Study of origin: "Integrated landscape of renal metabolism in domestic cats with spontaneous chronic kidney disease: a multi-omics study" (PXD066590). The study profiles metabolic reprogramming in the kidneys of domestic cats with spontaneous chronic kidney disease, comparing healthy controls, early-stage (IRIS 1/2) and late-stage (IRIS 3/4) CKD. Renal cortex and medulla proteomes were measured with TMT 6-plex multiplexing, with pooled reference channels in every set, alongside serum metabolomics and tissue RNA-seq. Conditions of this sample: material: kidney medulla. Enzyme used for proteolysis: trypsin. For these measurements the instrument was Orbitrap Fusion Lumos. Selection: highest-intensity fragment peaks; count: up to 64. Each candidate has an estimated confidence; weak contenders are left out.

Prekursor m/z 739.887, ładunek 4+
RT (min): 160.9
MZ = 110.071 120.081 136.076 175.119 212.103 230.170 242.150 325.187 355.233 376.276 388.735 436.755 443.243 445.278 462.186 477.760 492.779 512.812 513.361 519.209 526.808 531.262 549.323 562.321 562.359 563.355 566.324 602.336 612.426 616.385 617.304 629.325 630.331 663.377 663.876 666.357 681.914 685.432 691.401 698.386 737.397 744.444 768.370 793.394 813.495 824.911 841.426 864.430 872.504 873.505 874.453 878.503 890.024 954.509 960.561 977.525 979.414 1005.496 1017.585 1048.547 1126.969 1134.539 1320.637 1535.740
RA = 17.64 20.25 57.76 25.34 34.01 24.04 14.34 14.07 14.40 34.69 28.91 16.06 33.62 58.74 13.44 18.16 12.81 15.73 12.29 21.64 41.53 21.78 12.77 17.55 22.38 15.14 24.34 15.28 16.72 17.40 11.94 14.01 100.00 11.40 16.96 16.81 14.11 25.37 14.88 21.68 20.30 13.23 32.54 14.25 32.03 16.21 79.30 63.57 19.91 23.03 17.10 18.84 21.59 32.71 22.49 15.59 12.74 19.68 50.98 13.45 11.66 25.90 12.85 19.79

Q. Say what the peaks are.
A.
175.119	y_1+ +R
666.357	y_5+
737.397	y_6+ +A
874.453	y_7+ +H
1005.496	y_8+ +M
1134.539	y_9+ +E
617.304	y_10++ +V
1320.637	y_11+ +S
1535.740	y_13+ +TN
768.370	y_13++
824.911	y_14++ +I
531.262	b_3+ +(tmt)-DDA
630.331	b_4+ +V
841.426	b_6+ +PN
954.509	b_7+ +L
602.336	a_4+
325.187	int. PNL
355.233	int. LIQ
110.071	H immonium
136.076	Y immonium
230.170	tag ion

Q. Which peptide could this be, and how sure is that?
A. (tmt)-DDAVPNLIQLITNSVEMHAYTVQR
Confidence in the match: 99%

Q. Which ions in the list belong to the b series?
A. b3, b4, b6 and b7.

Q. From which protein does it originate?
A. AP-1 complex subunit gamma (AP1G1, A0ABI7WC05), residues 438 to 461.

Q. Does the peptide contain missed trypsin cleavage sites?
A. It has none.

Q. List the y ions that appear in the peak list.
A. y1, y5, y6, y7, y8, y9, y10, y11, y13 and y14.